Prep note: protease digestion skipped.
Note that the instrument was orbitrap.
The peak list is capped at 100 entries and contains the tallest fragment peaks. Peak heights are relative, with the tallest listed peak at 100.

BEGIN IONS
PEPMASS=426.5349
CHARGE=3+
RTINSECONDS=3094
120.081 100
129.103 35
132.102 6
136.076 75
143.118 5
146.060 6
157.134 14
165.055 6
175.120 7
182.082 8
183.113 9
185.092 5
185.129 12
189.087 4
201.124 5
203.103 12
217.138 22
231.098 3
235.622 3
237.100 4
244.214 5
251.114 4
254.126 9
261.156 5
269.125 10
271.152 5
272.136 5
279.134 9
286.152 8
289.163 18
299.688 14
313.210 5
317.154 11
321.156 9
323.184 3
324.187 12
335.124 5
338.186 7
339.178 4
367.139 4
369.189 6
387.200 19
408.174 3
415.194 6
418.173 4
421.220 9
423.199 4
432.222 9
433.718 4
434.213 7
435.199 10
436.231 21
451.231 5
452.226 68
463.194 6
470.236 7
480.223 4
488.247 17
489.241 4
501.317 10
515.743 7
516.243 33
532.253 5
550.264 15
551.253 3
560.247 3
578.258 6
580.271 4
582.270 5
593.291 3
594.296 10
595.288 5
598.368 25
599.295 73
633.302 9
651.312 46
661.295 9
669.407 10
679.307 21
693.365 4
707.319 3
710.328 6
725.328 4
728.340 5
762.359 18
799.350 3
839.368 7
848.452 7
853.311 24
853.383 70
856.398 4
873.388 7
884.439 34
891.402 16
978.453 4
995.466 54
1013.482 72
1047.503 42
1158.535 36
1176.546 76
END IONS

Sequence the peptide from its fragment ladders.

At charge 3+, a precursor m/z of 426.5349 gives a neutral mass of 1276.583 Da.

With water plus a proton (19.018) as the starting point, the y ladder from the C-terminus reads:
y1 182.082: +163.064 = Y
y2 338.186: +156.104 = R
y3 452.226: +114.040 = N
y4 599.295: +147.069 = F
y5 762.359: +163.064 = Y
y6 891.402: +129.043 = E
y7 1047.503: +156.101 = R
y8 1176.546: +129.043 = E
The whole peptide (MH+) lies 101.04 above the last y ion, matching T

Take a proton (1.007) as the start and read the b series from the N-terminus:
b2 231.098: +230.091 = a gap consistent with E + T, or M + V
b3 387.200: +156.102 = R
b4 516.243: +129.043 = E
b5 679.307: +163.064 = Y

Answer: the peptide is TEREYFNRY, with calculated mass 1276.584 Da.

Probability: 0.99
Assigned peaks:
immonium F	120.081
immonium Y	136.076
y1	182.082
a2	203.103
b2	231.098
internal NR	271.152
internal ER	286.152
y2-NH3	321.156
y2	338.186
b3-H2O	369.189
b3	387.200
internal ERE	415.194
y3-H2O	434.213
y3-NH3	435.199
y3	452.226
a4	488.247
y7-NH3^2+	515.743
b4	516.243
internal EREY	578.258
y4-NH3	582.270
y4	599.295
a5	651.312
b5-H2O	661.295
b5	679.307
y5	762.359
y6-H2O	873.388
y6	891.402
y7	1047.503
y8-H2O	1158.535
y8	1176.546